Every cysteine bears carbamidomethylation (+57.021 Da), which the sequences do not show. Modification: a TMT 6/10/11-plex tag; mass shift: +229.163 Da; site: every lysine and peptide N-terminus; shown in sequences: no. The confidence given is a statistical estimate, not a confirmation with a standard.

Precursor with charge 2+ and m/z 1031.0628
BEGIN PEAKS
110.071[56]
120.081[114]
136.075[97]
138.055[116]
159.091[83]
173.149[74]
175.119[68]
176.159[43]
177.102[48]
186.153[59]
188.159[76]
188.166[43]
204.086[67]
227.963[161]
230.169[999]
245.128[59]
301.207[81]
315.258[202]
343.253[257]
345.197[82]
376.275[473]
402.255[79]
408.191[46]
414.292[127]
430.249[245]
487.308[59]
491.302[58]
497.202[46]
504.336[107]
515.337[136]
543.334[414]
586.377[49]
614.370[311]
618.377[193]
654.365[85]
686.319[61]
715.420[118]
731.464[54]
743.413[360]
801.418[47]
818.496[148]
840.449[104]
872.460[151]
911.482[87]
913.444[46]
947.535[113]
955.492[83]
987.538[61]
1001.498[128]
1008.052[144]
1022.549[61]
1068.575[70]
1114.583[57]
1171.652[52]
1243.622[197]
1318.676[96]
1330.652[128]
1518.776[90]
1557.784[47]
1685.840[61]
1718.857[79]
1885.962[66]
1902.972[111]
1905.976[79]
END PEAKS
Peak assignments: y1 = 376.28, y2 = 504.34, y3 = 618.38, y4 = 731.46, y5 = 818.50, y6 = 947.54, y11 = 1518.78, y13 = 1718.86, b1 = 343.25, b2 = 414.29, b3 = 543.33, b4 = 614.37, b5 = 743.41, b6 = 872.46, b7 = 1001.50, b8 = 1114.58, b9 = 1243.62, b10 = 1330.65, b12 = 1557.78, b13 = 1685.84, y2-17 = 487.31, y8-18 = 1171.65, a1 = 315.26, a3 = 515.34, a4 = 586.38, a5 = 715.42, prec-17(2+) = 1022.55, whole tag = 230.17
Candidates, best first: {"LAEAEET(+27.99)IESLNQK": "good"}
Molecular formula: C83[13C]8H151N19[15N]2O32; Theoretical neutral mass: 2060.1043 Da; Precursor error: +3.3 ppm; Bond coverage: 13 of 13; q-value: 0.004; Observed mass: 2060.111 Da; Residues the ladder does not order: none

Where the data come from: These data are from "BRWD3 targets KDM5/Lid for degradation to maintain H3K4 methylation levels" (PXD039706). Source organism: Drosophila melanogaster. The sample: material: embryos; time: 18-24 h after egg laying; extract: anti-HA immunoprecipitation; mixed conditions: BRWD3-HA IP and Oregon-R control IP, 3 replicates each. Digest: trypsin. Recorded with HCD fragmentation (instrument: Orbitrap Fusion).